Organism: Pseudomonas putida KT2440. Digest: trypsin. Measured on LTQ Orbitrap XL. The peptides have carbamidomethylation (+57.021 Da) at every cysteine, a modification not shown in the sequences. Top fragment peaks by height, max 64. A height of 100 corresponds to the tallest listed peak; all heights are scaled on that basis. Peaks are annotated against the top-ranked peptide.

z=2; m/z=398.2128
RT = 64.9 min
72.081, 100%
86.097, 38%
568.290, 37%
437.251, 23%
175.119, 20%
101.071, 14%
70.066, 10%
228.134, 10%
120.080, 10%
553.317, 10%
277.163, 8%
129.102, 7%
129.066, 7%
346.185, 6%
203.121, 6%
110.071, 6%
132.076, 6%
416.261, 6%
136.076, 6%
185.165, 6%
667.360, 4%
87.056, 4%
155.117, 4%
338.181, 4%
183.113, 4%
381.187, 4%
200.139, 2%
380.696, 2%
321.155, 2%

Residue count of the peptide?
7 amino acid residues.

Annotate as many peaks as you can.
175.119  y1 +R
338.181  y2 +Y
437.251  y3 +V
568.290  y4 +M
667.360  y5 +V
129.066  b2 +GA
228.134  b3 +V
321.155  y2-NH3
101.071  a2
200.139  a3
72.081  imm(V)
136.076  imm(Y)

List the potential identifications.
{"GAVMVYR": 0.99}

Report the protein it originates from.
Quorum-sensing-regulated virulence factor (PP_1633, Q88ME0), residues 106 to 112.